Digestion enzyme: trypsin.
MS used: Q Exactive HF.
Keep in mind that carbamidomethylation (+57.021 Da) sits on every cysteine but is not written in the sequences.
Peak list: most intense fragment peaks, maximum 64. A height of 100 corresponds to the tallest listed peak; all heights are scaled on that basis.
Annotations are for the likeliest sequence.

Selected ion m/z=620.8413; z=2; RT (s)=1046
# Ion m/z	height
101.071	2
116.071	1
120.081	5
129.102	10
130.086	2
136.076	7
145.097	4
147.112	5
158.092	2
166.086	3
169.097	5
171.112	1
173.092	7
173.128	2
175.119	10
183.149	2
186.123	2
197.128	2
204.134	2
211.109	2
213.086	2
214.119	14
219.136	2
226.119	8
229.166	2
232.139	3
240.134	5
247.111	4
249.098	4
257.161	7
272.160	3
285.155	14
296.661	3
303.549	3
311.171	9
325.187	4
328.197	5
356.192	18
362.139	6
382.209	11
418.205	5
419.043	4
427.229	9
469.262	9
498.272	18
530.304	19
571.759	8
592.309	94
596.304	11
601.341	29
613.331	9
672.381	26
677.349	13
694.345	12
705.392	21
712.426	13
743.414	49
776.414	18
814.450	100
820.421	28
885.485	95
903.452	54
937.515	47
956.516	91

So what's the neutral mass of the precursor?
1239.668 Da. Working: subtract the proton mass 1.00728 from the m/z, then multiply by 2.

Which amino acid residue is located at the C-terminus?
Arginine (R)

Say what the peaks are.
158.092 [y1-NH3]; 171.112 [internal GL]; 175.119 [y1]; 186.123 [a3]; 214.119 [b3]; 232.139 [y2]; 257.161 [a4]; 285.155 [b4]; 328.197 [a5]; 356.192 [b5]; 427.229 [b6]; 530.304 [y6]; 601.341 [y7]; 672.381 [y8]; 743.414 [y9]; 814.450 [y10]; 885.485 [y11]; 956.516 [y12]

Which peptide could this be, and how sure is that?
AAAAAAAAAAGGLAGR
Certainty: 99%
Could also be: none close
Probable second peptide in the scan: TAVM[Oxidation]DIPYGGAK (2+), giving 147.112 [y1]; 173.092 [b2]; 272.160 [b3]; 592.309 [y6]; 705.392 [y7]; 820.421 [y8]